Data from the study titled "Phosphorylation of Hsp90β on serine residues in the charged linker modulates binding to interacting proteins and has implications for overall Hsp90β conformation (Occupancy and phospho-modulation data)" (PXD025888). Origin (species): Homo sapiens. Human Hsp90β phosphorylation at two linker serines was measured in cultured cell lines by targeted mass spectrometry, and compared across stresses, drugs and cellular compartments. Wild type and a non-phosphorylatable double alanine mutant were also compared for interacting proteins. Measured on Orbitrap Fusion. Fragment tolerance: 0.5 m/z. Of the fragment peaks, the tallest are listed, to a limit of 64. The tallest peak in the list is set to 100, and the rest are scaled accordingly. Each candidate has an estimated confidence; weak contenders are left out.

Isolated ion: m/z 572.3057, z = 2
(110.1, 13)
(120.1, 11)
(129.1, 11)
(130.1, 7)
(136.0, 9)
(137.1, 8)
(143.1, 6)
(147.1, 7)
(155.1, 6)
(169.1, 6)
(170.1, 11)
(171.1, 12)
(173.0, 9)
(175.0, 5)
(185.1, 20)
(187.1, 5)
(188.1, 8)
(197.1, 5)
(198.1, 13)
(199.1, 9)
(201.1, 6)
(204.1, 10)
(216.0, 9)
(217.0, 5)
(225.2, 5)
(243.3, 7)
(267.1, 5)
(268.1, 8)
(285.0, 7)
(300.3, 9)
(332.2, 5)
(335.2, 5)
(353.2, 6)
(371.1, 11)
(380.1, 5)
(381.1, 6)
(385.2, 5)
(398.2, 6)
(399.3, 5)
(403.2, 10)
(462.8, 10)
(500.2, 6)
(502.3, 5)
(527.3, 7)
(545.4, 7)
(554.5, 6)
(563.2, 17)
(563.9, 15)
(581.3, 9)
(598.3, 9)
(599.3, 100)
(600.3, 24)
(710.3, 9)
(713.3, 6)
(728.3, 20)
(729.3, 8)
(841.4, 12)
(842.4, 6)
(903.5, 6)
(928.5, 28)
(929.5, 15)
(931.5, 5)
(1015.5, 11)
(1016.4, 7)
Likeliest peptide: QSSLEPVAFR[+10.0083]
Certainty: 99%
Other contenders: -
Monoisotopic mass: 1142.5959 Da
Mass error: +0.8 ppm
Bonds covered: 9 of 9
Protein match: Coronin-7 (CORO7, P57737)
Residues: 805-814
Organism: Homo sapiens
Neutral mass: 1142.597 Da
Annotated peaks: 599.3 [y(5)+], 928.5 [y(8)+], 600.3 [y(5)+ isotope], 728.3 [y(6)+], 185.1 [y(1)+], 563.2 [precursor-H2O++], 929.5 [y(8)+ isotope], 198.1 [b(2)-H2O+], 841.4 [y(7)+], 120.1 [imm F], 1015.5 [y(9)+], 403.2 [y(3)+], 581.3 [y(5)-H2O+], 216.0 [b(2)+], 710.3 [y(6)-H2O+], 300.3 [y(5)++], 188.1 [a(2)+], 729.3 [y(6)+ isotope], 527.3 [b(5)-H2O+], 1016.4 [y(9)+ isotope], 545.4 [b(5)+], 285.0 [b(3)-H2O+], 842.4 [y(7)+ isotope], 398.2 [b(4)-H2O+], 385.2 [y(3)-H2O+], 502.3 [y(4)+], 931.5 [a(9)+], 332.2 [y(2)+]